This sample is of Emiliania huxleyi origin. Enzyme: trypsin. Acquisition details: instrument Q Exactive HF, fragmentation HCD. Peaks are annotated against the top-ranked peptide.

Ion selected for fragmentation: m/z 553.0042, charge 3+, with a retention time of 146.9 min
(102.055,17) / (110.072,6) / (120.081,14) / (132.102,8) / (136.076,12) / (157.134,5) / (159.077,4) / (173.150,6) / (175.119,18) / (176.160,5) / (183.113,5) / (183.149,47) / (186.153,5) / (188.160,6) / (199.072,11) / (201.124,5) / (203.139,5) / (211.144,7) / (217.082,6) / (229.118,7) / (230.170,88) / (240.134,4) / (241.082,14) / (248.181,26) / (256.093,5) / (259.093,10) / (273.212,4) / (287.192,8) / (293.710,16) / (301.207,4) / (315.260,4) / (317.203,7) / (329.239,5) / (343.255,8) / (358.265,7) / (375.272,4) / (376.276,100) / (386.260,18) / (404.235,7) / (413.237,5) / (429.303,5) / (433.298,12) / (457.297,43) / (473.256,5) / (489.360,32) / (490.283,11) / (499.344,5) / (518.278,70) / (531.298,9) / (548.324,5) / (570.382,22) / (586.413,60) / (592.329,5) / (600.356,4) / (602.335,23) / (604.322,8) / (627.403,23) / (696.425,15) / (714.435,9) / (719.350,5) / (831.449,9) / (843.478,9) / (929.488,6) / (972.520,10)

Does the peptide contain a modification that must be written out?
Yes (a TMT 6/10/11-plex tag on the N-terminus and a TMT 6/10/11-plex tag on K12).

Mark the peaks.
376.276  y1
489.360  y2
586.413  y3
293.710  y3 2+
287.192  b1
386.260  b2
457.297  b3
570.382  b4
627.403  b5
714.435  b6
843.478  b7
972.520  b8
696.425  b6-H2O
358.265  a2
429.303  a3
102.055  imm(E)
230.170  cleaved tag

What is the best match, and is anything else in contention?
(tmt)-GVALGSEEVPIK(tmt) - 99%

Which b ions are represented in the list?
b1, b2, b3, b4, b5, b6, b7 and b8.

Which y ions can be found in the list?
y1, y2 and y3.

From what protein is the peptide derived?
S1 motif domain-containing protein (EMIHUDRAFT_366908, R1EJA0), residues 240 to 251.